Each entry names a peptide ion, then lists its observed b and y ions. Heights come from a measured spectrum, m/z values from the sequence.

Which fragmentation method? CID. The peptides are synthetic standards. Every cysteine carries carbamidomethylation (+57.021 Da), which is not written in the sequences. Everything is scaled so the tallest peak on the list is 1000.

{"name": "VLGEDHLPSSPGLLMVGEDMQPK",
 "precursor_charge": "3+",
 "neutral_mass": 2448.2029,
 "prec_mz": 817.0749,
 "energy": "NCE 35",
 "peaks": [[244.166,50,"y2"],[372.224,40,"y3"],[503.265,30,"y4"],[517.736,20,"y9++"],[574.278,10,"y10++"],[618.292,50,"y5"],[651.838,60,"b13++"],[659.331,10,"y12++"],[707.857,30,"y13++"],[708.380,300,"b14++"],[747.334,130,"y6"],[751.373,20,"y14++"],[764.394,80,"b7"],[773.900,360,"b15++"],[794.889,20,"y15++"],[804.356,400,"y7"],[823.435,20,"b16++"],[843.415,40,"y16++"],[851.945,130,"b17++"],[903.424,180,"y8"],[916.467,80,"b18++"],[948.479,10,"b9"],[973.980,70,"b19++"],[1026.000,10,"y19++"],[1034.464,120,"y9"],[1035.510,90,"b10"],[1039.500,240,"b20++"],[1103.530,1000,"b21++"],[1119.032,10,"y21++"],[1147.549,30,"y10"],[1302.669,20,"b13"],[1415.753,20,"b14"]]}

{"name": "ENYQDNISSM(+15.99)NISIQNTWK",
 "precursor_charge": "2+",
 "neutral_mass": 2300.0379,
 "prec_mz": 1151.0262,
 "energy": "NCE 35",
 "peaks": [[407.156,20,"b3"],[434.240,30,"y3"],[548.283,130,"y4"],[650.242,30,"b5"],[676.341,260,"y5"],[712.846,10,"y12++"],[764.285,20,"b6"],[789.425,150,"y6"],[826.409,20,"y14++"],[876.457,1000,"y7"],[877.369,300,"b7"],[883.923,10,"y15++"],[947.952,30,"y16++"],[964.401,40,"b8"],[989.541,110,"y8"],[1029.484,140,"y17++"],[1051.433,20,"b9"],[1086.505,80,"y18++"],[1103.584,210,"y9"],[1198.468,20,"b10"],[1250.620,100,"y10"],[1312.511,40,"b11"],[1337.652,280,"y11"],[1424.684,890,"y12"],[1425.595,540,"b12"],[1512.627,40,"b13"],[1537.768,100,"y13"],[1625.711,90,"b14"],[1651.811,100,"y14"],[1753.770,70,"b15"],[1766.838,90,"y15"],[1867.813,30,"b16"],[1968.860,20,"b17"]]}

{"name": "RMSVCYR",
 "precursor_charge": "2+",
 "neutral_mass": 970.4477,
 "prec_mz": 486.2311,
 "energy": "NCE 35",
 "peaks": [[175.119,270,"y1"],[288.149,60,"b2"],[317.644,20,"b5++"],[338.182,140,"y2"],[375.181,70,"b3"],[408.181,10,"y6++"],[474.249,320,"b4"],[498.213,90,"y3"],[597.281,120,"y4"],[634.280,700,"b5"],[684.313,690,"y5"],[797.343,560,"b6"],[815.354,1000,"y6"]]}

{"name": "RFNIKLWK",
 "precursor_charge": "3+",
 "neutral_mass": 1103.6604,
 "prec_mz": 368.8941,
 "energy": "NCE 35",
 "peaks": [[147.113,167,"y1"],[209.614,21,"b3++"],[223.642,42,"y3++"],[287.689,135,"y4++"],[304.177,94,"b2"],[330.203,21,"b5++"],[333.192,302,"y2"],[344.231,104,"y5++"],[386.745,271,"b6++"],[401.253,62,"y6++"],[418.220,646,"b3"],[446.276,1000,"y3"],[474.787,42,"y7++"],[479.785,490,"b7++"],[531.304,750,"b4"],[574.371,260,"y4"],[659.399,188,"b5"],[687.455,10,"y5"],[772.483,73,"b6"]]}

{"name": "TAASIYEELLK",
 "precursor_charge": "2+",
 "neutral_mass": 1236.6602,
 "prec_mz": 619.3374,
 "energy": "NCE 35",
 "peaks": [[244.129,100,"b3"],[260.197,40,"y2"],[331.161,70,"b4"],[373.281,40,"y3"],[444.245,150,"b5"],[502.324,80,"y4"],[533.295,180,"y9++"],[568.814,20,"y10++"],[607.309,40,"b6"],[631.366,160,"y5"],[736.351,30,"b7"],[794.429,1000,"y6"],[865.394,20,"b8"],[907.513,250,"y7"],[978.478,50,"b9"],[994.546,340,"y8"],[1065.583,550,"y9"],[1091.562,80,"b10"]]}

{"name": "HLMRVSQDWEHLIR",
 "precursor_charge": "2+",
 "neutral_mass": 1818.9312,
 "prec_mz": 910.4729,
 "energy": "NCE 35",
 "peaks": [[401.287,20,"y3"],[538.346,330,"y4"],[592.296,20,"y9++"],[637.360,20,"b5"],[641.831,30,"y10++"],[667.389,30,"y5"],[710.333,150,"b11++"],[719.881,30,"y11++"],[724.392,20,"b6"],[766.875,140,"b12++"],[785.401,30,"y12++"],[823.417,80,"b13++"],[841.943,20,"y13++"],[852.451,40,"b7"],[853.468,1000,"y6"],[967.478,990,"b8"],[968.495,320,"y7"],[1096.553,20,"y8"],[1153.557,40,"b9"],[1183.585,70,"y9"],[1282.654,360,"y10"],[1419.659,30,"b11"],[1532.743,10,"b12"],[1645.827,80,"b13"]]}